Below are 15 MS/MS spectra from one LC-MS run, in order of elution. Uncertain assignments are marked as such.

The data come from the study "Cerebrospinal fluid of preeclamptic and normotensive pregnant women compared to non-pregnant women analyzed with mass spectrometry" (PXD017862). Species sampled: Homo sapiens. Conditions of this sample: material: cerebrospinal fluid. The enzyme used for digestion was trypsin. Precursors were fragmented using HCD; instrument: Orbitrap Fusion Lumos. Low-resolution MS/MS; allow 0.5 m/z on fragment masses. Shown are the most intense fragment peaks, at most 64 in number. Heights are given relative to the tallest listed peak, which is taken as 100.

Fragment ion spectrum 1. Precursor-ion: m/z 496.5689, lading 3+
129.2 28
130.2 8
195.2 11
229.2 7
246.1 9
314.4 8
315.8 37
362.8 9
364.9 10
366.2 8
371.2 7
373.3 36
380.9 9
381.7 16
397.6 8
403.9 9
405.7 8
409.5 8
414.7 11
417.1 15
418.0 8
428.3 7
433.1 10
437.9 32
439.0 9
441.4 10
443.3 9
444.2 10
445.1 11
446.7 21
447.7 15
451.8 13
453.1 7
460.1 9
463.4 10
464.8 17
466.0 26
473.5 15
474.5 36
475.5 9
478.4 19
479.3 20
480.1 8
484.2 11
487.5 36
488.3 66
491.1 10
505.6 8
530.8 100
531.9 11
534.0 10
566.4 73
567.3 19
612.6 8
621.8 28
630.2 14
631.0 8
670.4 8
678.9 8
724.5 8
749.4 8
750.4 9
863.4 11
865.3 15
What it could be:
1) GGNQASVEN(+0.98)GNAGRR: good
2) GGNQASVENGN(+0.98)AGRR: speculative
Matched peaks under the best match:
ion	m/z
b3	229.2
y6++	315.8
y3-NH3	371.2
y7++	373.3
b5	428.3
y8++	437.9
y9++	487.5
y10++	530.8
y11++	566.4
y6 or y12++	630.2

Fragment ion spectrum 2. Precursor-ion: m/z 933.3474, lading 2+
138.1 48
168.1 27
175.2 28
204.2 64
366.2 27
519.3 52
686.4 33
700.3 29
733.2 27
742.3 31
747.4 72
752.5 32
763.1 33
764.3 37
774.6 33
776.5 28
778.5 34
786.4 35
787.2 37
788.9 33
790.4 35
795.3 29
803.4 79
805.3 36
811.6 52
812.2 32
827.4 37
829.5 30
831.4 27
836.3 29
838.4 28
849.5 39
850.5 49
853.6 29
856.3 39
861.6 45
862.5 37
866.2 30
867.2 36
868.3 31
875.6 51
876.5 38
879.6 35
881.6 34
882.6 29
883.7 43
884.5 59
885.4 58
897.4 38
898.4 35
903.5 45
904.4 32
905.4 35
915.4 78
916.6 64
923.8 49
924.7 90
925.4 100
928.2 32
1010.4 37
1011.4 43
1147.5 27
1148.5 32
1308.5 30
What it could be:
1) N(+0.98)EENAC(+57.02)HC(+57.02)SEDC(+57.02)LAR: speculative
2) NEEN(+0.98)AC(+57.02)HC(+57.02)SEDC(+57.02)LAR: speculative
Matched peaks under the best match:
ion	m/z
y1	175.2
y4	519.3
y13++	811.6
b7-H2O	838.4
y7	850.5
b7	856.3
precursor-H2O++	924.7
y8	1010.4
y9	1147.5

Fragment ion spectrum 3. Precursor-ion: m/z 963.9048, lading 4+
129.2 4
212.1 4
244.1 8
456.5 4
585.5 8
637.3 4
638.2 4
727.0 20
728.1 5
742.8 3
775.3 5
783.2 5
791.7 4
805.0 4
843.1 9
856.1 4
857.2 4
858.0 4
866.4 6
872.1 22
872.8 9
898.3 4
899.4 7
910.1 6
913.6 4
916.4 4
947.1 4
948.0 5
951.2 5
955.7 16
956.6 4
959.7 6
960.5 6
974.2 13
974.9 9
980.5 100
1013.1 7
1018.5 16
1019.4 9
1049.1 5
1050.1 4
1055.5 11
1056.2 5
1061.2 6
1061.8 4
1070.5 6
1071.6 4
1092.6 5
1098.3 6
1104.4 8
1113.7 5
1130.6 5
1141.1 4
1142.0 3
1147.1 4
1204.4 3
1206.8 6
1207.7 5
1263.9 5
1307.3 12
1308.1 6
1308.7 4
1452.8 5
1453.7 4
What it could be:
1) DQGNQEQ(+0.98)DPNISNGEEEEEKEPGEVGTHNDNQER: speculative
2) DQGNQ(+0.98)EQDPNISNGEEEEEKEPGEVGTHNDNQER: speculative
3) DQGN(+0.98)QEQDPNISNGEEEEEKEPGEVGTHNDNQER: speculative
4) DQGNQEQDPNISN(+0.98)GEEEEEKEPGEVGTHNDNQER: speculative
Matched peaks under the best match:
ion	m/z
b2	244.1
y13++	727.0
y6	775.3
b7-H2O	783.2
y23+++	872.1
b8-H2O	898.3
b8	916.4
y26-NH3+++ or y26-H2O+++	974.2
y27+++	1018.5
y18++	1049.1
y28-NH3+++ or y28-H2O+++	1055.5
y9	1070.5
y9 iso1	1071.6
y23++	1307.3

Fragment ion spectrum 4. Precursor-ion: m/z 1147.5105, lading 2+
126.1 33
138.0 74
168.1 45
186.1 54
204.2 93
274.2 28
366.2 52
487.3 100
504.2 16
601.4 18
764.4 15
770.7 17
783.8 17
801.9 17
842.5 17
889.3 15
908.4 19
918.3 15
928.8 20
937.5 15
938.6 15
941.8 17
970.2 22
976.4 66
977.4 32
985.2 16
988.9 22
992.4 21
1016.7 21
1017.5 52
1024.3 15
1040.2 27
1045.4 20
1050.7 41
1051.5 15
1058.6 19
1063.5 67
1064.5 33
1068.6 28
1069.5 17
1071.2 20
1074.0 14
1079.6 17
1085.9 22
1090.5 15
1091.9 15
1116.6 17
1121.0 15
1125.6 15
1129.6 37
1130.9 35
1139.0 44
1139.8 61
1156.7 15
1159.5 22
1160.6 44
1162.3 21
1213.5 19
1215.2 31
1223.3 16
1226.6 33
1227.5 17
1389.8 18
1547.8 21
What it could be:
1) FNKNNEGTYYSPN(+0.98)YNPQSR: good
2) FNKNNEGTYYSPNYN(+0.98)PQSR: speculative
Matched peaks under the best match:
ion	m/z
y4	487.3
b4	504.2
y5 or b5-NH3	601.4
y6	764.4
y8	976.4
y8 iso1	977.4
y9-H2O	1045.4
y9	1063.5
y9 iso1	1064.5
b9	1068.6
b9 iso1	1069.5
y18++	1074.0
precursor-H2O++	1139.0
y10	1226.6
y10 iso1	1227.5
y11	1389.8
y13	1547.8

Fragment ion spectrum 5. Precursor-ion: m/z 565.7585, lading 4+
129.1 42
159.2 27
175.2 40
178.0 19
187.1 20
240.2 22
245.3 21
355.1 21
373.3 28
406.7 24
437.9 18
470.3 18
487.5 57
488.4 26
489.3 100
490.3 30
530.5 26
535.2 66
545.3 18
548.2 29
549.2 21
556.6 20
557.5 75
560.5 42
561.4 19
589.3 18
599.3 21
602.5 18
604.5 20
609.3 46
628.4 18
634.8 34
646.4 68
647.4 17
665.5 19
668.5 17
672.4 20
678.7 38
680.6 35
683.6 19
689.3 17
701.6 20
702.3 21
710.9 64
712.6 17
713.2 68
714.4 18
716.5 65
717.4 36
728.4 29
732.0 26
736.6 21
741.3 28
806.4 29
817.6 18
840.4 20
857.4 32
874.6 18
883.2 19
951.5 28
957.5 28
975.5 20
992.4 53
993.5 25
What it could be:
1) LNMHMNVQN(+0.98)GKWDSDPSGTK: fair
2) LNMHMNVQ(+0.98)NGKWDSDPSGTK: speculative
Matched peaks under the best match:
ion	m/z
y1-H2O	129.1
immonium W	159.2
y5++	245.3
y5	489.3
y5 iso1	490.3
y11++ or y16+++	589.3
a5	599.3
b5-H2O	609.3
b11++ or y17+++	634.8
y18+++	678.7
y13++	710.9
y19+++	716.5
b6	741.3
y8	806.4
y15++	817.6
b7	840.4
y16++	883.2
y17++	951.5
y9-NH3	975.5
y9	992.4
y9 iso1	993.5

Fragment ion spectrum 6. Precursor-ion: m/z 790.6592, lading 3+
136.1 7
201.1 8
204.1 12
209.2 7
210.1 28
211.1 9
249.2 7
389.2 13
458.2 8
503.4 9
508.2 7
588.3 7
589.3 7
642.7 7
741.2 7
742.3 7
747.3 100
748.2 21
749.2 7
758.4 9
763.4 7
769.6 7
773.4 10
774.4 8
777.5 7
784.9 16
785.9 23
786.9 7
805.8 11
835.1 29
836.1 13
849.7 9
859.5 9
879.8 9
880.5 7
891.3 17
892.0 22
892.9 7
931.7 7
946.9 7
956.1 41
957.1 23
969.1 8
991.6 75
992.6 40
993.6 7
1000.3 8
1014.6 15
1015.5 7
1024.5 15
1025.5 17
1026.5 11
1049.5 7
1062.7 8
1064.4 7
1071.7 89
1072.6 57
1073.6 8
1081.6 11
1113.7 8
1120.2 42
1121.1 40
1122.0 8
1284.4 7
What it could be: none found

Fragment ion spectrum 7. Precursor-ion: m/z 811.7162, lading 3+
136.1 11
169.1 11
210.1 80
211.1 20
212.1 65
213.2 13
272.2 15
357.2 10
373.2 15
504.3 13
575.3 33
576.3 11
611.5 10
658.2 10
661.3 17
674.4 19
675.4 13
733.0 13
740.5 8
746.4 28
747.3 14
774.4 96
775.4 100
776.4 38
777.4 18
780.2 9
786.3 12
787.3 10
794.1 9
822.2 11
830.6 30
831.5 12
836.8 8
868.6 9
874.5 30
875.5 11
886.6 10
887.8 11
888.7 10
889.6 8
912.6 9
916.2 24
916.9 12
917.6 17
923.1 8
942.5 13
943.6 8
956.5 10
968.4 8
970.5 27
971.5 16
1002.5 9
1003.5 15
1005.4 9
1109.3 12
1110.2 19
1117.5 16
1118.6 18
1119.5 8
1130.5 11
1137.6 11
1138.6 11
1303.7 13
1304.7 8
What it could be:
1) RQEC(+57.02)SIPVC(+57.02)GQDQ(+0.98)VTVAMTPR: fair
2) RQEC(+57.02)SIPVC(+57.02)GQ(+0.98)DQVTVAMTPR: speculative
Matched peaks under the best match:
ion	m/z
y2	272.2
y3	373.2
y4	504.3
y5	575.3
y5 iso1	576.3
b11++	658.2
b5	661.3
y6	674.4
a6	746.4
b6	774.4
y7	775.4
y7 iso1	776.4
y15++	830.6
y8	874.5
y8 iso1	875.5
a8	942.5
b17-H2O++	956.5
b8	970.5
b8 iso1	971.5
y9	1003.5
y10	1118.6
y10 iso1	1119.5
b9	1130.5
y12	1303.7
y12 iso1	1304.7

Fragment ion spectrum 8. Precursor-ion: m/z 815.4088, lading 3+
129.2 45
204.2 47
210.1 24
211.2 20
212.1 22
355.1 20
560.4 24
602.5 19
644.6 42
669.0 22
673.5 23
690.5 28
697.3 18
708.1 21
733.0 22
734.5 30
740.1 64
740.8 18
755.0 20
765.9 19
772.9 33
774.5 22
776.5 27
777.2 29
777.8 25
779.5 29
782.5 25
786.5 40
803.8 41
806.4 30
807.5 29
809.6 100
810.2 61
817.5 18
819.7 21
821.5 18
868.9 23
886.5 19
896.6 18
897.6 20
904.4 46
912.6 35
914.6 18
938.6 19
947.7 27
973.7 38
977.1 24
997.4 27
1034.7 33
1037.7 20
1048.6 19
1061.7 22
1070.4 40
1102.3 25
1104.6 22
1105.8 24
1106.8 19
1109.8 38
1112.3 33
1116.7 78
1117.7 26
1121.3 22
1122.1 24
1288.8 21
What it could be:
1) Q(+0.98)LKEHAVEGDC(+57.02)DFQLLKLDGK: firm
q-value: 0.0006
Matched peaks:
ion	m/z
y1-H2O	129.2
y2	204.2
y5	560.4
y11++	669.0
y6	673.5
b6-H2O	690.5
y13++	755.0
b13++	765.9
y20+++	772.9
y7	786.5
precursor-H2O+++	809.6
y14++	819.7
y15++	868.9
b15++	886.5
y8-H2O	896.6
y8-NH3	897.6
y16++	904.4
y8	914.6
y18++	1037.7
y9	1061.7
b19-H2O++	1112.3
b19++	1121.3

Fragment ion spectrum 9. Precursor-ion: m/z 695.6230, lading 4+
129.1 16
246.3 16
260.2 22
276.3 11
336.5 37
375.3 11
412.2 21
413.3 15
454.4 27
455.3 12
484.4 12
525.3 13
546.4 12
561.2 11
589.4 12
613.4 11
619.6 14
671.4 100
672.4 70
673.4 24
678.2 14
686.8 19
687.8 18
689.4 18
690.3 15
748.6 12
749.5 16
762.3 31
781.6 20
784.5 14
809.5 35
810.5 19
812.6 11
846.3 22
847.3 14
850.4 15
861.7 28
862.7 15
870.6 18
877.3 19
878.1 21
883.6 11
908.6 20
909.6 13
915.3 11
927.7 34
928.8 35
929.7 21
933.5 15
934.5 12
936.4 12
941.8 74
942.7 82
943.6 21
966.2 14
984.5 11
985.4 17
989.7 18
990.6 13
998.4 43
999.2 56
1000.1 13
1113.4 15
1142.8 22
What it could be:
1) ALRLPPTTTC(+57.02)QQQ(+0.98)KEELLPAQDIK: speculative
2) ALRLPPTTTC(+57.02)Q(+0.98)QQKEELLPAQDIK: speculative
3) ALRLPPTTTC(+57.02)QQ(+0.98)QKEELLPAQDIK: speculative
Matched peaks under the best match:
ion	m/z
y1-H2O	129.1
y2	260.2
b5++	276.3
y6++	336.5
y3	375.3
b4	454.4
y6	671.4
b7	749.5
y7	784.5
b8	850.4
y15++	915.3
b16++	941.8
b17-H2O++	989.7
b17++	998.4

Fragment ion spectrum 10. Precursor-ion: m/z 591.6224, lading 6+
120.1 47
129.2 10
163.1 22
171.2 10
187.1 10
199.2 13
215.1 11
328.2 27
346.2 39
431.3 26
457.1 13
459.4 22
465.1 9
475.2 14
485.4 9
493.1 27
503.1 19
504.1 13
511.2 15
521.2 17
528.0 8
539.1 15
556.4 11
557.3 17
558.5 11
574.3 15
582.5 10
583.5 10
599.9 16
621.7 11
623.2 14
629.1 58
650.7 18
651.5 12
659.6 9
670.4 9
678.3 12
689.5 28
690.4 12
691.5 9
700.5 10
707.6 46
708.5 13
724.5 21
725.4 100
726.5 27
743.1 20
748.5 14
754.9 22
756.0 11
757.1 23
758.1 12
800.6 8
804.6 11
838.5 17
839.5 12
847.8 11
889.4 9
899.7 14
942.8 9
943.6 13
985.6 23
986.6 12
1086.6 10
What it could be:
1) LTVDKSRWQEGNVFSCSVMHEALHNHYTQK: firm
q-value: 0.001
Matched peaks:
ion	m/z
immonium F	120.1
a2	187.1
b2	215.1
y4	539.1
y9++	556.4
b5	557.3
y16+++	629.1
y11++	689.5
b12++	707.6
y12++	754.9
b7	800.6
y13++	804.6
y15++	899.7
y16++	942.8

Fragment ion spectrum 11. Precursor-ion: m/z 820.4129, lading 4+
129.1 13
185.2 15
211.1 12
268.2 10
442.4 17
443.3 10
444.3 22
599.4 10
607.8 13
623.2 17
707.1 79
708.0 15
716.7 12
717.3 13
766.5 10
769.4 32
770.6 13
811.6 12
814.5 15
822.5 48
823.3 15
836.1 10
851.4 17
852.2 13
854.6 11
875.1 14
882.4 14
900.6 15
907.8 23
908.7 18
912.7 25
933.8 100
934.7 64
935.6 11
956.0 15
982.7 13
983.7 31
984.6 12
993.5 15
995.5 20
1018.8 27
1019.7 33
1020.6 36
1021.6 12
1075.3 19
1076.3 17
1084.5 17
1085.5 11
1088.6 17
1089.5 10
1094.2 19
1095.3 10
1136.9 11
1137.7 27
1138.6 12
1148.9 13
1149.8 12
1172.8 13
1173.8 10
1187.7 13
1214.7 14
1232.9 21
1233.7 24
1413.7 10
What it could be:
1) VSVQLEASPAFLAVPVEKEQAPHC(+57.02)IC(+57.02)AN(+0.98)GR: fair
2) VSVQLEASPAFLAVPVEKEQ(+0.98)APHC(+57.02)IC(+57.02)ANGR: speculative
Matched peaks under the best match:
ion	m/z
b3-H2O	268.2
y16+++	623.2
b14++ or y12++	707.1
y20+++	766.5
b8	814.5
y22+++	822.5
y14++	836.1
y7	851.4
b18++ or y16++	933.8
y26+++	956.0
y17++	983.7
b21-H2O++	1088.6
y20++	1148.9
b23++ or a12	1214.7
y12	1413.7

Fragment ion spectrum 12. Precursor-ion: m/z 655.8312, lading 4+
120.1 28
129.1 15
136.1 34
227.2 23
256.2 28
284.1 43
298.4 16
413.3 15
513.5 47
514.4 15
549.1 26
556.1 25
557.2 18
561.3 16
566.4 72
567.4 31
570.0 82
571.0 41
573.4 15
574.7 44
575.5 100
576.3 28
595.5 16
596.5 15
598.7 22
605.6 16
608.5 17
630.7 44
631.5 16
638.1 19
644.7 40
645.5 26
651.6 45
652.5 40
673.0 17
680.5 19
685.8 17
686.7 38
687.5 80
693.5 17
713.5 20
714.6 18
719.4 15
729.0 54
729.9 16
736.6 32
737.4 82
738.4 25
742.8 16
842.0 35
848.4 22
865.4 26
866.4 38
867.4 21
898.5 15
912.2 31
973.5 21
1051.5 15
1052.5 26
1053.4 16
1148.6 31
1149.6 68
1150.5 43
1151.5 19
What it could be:
1) RKAFC(+57.02)SFQIYAVPWQ(+0.98)GTMTLSK: fair
2) RKAFC(+57.02)SFQ(+0.98)IYAVPWQGTMTLSK: speculative
Matched peaks under the best match:
ion	m/z
immonium F	120.1
a1 or y1-H2O	129.1
immonium Y	136.1
b8++	513.5
y5-H2O	561.3
b9++	570.0
y10++	575.5
y6	680.5
b11++	686.7
b12++	736.6
y7	737.4
y7 iso1	738.4
y8-H2O	848.4
y8	866.4
y8 iso1	867.4
y9	1052.5
y9 iso1	1053.4
y10	1149.6
y10 iso1	1150.5

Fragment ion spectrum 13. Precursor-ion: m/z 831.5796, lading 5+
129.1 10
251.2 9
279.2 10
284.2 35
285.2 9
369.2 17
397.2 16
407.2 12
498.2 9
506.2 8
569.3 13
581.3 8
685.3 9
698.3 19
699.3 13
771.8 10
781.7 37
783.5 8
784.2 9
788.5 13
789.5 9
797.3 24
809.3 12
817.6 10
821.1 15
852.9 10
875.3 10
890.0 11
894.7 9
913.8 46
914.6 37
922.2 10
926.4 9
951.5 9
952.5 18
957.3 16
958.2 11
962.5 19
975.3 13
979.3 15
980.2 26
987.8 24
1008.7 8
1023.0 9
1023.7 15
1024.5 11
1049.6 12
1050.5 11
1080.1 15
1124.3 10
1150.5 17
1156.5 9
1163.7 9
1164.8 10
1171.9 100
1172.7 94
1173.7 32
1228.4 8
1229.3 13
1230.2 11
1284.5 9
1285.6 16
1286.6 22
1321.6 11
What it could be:
1) SHC(+57.02)IAEVENDEMPADLPSLAADFVESKDVC(+57.02)KN(+0.98)YAEAK: good
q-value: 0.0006
Matched peaks:
ion	m/z
y1-H2O	129.1
b4	498.2
b5	569.3
y5	581.3
b6	698.3
y21+++	781.7
b7	797.3
y25+++	913.8
b8	926.4
y16++	952.5
y18++	1023.7
y19++	1080.1
y21++	1171.9
b11	1284.5
y23++	1286.6
y24++	1321.6

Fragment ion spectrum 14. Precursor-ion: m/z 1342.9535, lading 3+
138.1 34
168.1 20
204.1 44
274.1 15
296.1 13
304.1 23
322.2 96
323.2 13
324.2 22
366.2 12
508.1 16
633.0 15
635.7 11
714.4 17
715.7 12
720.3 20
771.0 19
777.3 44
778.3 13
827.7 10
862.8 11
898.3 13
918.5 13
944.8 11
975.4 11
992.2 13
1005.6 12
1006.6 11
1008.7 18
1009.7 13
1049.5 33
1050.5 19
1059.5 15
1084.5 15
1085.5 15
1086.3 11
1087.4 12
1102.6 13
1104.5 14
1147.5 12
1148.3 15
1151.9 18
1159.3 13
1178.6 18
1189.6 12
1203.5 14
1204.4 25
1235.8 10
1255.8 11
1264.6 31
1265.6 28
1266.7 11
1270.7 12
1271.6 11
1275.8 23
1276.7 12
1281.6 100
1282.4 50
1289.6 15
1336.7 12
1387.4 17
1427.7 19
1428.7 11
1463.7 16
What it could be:
1) SPHWGSTYSVSVVETDYDQYALLYSQGSKGPGEDFR picked at isotope +1: good
Matched peaks:
ion	m/z
b3-H2O or y2-H2O	304.1
y2	322.2
b4	508.1
y12++	633.0
y13++	714.4
y6	720.3
y14++	771.0
y7	777.3
y7 iso1	778.3
b8-H2O	898.3
y9	992.2
y18++ or y27+++	1008.7
y10	1049.5
y10 iso1	1050.5
b10-H2O	1084.5
b10	1102.6
y20++	1147.5
b20++	1151.9
b11	1189.6
y33+++ or b34+++	1235.8
y22++	1255.8
y12	1264.6
y12 iso1	1265.6
b12-H2O	1270.7
b12-H2O iso1	1271.6
y34+++	1281.6
precursor-H2O+++	1336.7
y13	1427.7
y13 iso1	1428.7

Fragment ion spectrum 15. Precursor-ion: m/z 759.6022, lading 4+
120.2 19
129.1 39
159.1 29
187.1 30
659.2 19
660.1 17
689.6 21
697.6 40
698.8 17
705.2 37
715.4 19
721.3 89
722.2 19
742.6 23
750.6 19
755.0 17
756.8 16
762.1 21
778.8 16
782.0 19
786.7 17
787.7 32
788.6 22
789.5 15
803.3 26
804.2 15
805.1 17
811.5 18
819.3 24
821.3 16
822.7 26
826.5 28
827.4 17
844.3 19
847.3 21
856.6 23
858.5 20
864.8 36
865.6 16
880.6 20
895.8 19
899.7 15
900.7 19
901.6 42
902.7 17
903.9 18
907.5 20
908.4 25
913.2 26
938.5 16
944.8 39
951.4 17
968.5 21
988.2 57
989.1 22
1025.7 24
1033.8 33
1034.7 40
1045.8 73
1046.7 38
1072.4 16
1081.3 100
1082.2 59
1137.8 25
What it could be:
1) DAEEDDSLANSSDLLKELLETGDN(+0.98)RER: tentative
2) DAEEDDSLAN(+0.98)SSDLLKELLETGDNRER: speculative
Matched peaks under the best match:
ion	m/z
a2	159.1
b2	187.1
y18+++	697.6
y19+++	721.3
b7	762.1
y13++	787.7
y14++	844.3
a8	847.3
y23+++	864.8
y15++	901.6
y16++ or y25-H2O+++	944.8
y18++	1045.8
y19++	1081.3
y20++	1137.8